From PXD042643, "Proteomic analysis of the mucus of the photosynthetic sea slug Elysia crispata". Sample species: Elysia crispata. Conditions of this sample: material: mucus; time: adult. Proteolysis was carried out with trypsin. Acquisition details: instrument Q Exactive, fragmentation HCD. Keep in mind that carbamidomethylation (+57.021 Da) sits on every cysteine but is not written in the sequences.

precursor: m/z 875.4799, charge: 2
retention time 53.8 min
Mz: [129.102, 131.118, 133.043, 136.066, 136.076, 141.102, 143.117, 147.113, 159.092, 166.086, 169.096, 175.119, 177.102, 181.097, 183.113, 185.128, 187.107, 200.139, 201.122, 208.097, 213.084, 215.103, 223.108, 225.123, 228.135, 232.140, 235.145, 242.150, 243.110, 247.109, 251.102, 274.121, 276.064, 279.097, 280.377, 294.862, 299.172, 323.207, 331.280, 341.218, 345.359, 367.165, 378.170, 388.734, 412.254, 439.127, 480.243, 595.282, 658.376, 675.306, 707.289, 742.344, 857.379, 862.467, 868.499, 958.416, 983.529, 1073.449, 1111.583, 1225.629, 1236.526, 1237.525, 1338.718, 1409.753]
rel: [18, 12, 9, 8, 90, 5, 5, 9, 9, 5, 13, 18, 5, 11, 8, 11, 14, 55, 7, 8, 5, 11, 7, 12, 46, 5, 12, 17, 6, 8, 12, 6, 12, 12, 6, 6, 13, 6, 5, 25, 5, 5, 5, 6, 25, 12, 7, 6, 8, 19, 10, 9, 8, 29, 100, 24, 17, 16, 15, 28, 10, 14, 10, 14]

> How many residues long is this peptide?
It has 16 residues.

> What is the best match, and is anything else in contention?
NIIAINQDPLGNQAIR
Assignment confidence: almost certain, 99%
Close rivals: -

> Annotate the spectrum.
175.12 y1+ | 868.50 y8+ | 983.53 y9+ | 1111.58 y10+ | 1225.63 y11+ | 1338.72 y12+ | 1409.75 y13+ | 228.14 b2+ | 341.22 b3+ | 412.25 b4+ | 323.21 b3-H2O+ | 200.14 a2+ | 299.17 internal AIN

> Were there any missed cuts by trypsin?
There are none.